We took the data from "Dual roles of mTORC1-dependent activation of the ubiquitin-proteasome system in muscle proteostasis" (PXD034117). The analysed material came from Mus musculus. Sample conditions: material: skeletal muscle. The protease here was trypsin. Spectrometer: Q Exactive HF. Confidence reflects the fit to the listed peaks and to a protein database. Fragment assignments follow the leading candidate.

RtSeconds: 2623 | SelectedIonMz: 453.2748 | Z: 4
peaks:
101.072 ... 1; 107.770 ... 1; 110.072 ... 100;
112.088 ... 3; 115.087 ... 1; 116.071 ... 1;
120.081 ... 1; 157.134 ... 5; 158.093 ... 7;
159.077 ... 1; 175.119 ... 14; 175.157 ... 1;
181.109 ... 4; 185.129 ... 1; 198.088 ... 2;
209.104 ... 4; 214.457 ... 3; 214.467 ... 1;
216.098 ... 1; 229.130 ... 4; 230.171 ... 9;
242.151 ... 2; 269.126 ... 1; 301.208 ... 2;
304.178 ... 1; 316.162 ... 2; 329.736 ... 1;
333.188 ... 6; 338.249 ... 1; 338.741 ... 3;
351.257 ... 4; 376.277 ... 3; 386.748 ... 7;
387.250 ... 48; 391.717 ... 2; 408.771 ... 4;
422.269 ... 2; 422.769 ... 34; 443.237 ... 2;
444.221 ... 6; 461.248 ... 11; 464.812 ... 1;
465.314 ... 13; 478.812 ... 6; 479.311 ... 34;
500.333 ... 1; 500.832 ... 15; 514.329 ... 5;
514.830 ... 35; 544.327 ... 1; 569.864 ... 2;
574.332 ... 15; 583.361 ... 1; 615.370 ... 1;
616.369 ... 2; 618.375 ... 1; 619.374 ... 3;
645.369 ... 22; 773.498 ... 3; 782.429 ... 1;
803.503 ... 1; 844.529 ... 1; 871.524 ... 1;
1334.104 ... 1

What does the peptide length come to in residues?
Number of residues: 13.

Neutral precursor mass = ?
Taking the proton mass 1.00728 off the m/z and then multiplying by 4 gives 1809.070 Da.

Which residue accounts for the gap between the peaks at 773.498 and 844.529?
The residue matching the gap of 71.031 is alanine (A), residue mass 71.037.

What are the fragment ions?
175.119 y1 +R, 333.188 y3 +SA, 461.248 y4 +Q, 574.332 y5 +L, 645.369 y6 +A, 782.429 y7 +H, 391.717 y7²⁺, 301.208 b1 +[+229.1629]-A, 329.736 b2²⁺ +K[+229.1629], 773.498 b3 +N[+0.9840], 387.250 b3²⁺, 844.529 b4 +A, 422.769 b4²⁺, 479.311 b5²⁺ +L, 514.830 b6²⁺ +A, 583.361 b7²⁺ +H, 158.093 y1-NH3, 229.130 y2-NH3, 316.162 y3-NH3, 443.237 y4-H2O, 444.221 y4-NH3, 157.134 AL-CO internal, 159.077 SA internal, 181.109 AH-CO internal, 185.129 AL internal, 198.088 QS-H2O internal, 209.104 AH internal, 216.098 QS internal, 242.151 LQ internal, 544.327 K[+229.1629]N[+0.9840]A internal, 101.072 Imm-Q, 110.072 Imm-H, 112.088 Imm-R-NH3, 230.171 cleaved tag

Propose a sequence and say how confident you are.
[+229.1629]-AK[+229.1629]N[+0.9840]ALAHALQSAR [0.99]

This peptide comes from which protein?
Myosin-4 (Myh4, Q5SX39), residues 1329 to 1341 (shared; other genes: 1).

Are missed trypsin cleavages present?
The enzyme failed to cut after K2, giving a count of 1.

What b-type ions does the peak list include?
b1, b2, b3, b4, b5, b6 and b7.

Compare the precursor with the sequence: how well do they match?
The calculated m/z equals 453.2729; accordingly, the error equals +4.1 ppm.